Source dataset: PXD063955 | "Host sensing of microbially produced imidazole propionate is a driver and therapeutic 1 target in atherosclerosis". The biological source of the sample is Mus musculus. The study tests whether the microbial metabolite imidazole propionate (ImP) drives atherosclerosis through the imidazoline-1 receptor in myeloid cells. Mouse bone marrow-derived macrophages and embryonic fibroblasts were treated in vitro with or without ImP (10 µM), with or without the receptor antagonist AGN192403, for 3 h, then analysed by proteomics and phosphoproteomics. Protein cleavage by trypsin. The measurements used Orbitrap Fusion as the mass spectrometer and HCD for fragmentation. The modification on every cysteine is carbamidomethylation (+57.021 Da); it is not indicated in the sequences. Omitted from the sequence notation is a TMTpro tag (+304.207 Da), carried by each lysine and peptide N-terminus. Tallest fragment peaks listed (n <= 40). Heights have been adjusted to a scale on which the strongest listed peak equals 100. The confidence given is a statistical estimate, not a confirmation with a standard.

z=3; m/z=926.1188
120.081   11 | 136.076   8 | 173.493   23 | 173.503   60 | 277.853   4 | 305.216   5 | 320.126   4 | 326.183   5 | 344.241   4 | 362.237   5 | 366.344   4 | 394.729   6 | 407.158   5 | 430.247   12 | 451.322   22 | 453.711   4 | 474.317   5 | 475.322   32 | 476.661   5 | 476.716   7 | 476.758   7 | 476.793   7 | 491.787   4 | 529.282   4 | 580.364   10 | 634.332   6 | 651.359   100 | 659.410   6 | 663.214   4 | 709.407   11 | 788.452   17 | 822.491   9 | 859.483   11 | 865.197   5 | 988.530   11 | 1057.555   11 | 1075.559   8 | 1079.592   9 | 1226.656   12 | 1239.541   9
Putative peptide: GIPSEAESFTTLSCEPDPPNAPR
Estimated confidence: 90%
Modified residues: only the fixed ones; Formula: C113[13C]7H187N29[15N]2O42S; Theoretical neutral mass: 2775.3346 Da; Precursor mass error: -0.0 ppm; Share of listed intensity explained: 48%; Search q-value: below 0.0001; Protein match: Fibronectin type-III domain-containing protein 3A (Fndc3a, Q8BX90); Location: 356-378; Taxon: Mus musculus; Measured neutral mass: 2775.335 Da; Residues whose order the peaks leave open: P3-S4, F9-L12, S13-D17, P18-R23
Identified fragments:
120.081   11 imm(F) | 136.076   8 ? | 173.493   23 ? | 173.503   60 ? | 277.853   4 ? | 305.216   5 cleaved tag | 320.126   4 ? | 326.183   5 y6(2+) | 344.241   4 ? | 362.237   5 b1 | 366.344   4 ? | 394.729   6 ? | 407.158   5 ? | 430.247   12 ? | 451.322   22 ? | 453.711   4 ? | 474.317   5 ? | 475.322   32 b2 | 476.661   5 ? | 476.716   7 ? | 476.758   7 ? | 476.793   7 ? | 491.787   4 ? | 529.282   4 ? | 580.364   10 ? | 634.332   6 y6-17 | 651.359   100 y6 | 659.410   6 b4 | 663.214   4 ? | 709.407   11 ? | 788.452   17 b5 | 822.491   9 ? | 859.483   11 b6 | 865.197   5 ? | 988.530   11 b7 | 1057.555   11 b8-18 | 1075.559   8 b8 | 1079.592   9 ? | 1226.656   12 ? | 1239.541   9 y11